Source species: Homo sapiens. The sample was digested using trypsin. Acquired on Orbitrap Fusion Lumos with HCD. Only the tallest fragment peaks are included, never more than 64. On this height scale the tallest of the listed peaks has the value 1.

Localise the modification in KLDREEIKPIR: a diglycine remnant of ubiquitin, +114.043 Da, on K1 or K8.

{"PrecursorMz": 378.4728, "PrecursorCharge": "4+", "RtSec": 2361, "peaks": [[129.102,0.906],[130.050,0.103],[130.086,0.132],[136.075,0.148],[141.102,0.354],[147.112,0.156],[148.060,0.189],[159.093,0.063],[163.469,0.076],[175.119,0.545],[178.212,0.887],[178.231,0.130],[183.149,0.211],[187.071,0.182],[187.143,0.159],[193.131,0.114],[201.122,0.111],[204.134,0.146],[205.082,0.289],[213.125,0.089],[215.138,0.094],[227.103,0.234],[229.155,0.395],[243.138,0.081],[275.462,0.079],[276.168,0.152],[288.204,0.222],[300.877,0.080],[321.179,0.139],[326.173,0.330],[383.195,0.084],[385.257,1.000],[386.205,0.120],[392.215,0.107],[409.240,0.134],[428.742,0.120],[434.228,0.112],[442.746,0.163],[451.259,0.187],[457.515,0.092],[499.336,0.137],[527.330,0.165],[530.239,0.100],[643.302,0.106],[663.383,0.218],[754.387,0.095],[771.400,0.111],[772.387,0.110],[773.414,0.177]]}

So it is K8: KLDREEIK[GG]PIR. The assignment to K8 agrees with b6++ at 386.205, b7++ at 442.746 and b6 at 771.400, while the assignment to K1 does not.

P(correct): 99%
Fragment matches: y1 175.119, y3++ 193.131, y2 288.204, y3 385.257, b6++ 386.205, b7-NH3++ 434.228, b7++ 442.746, b6 771.400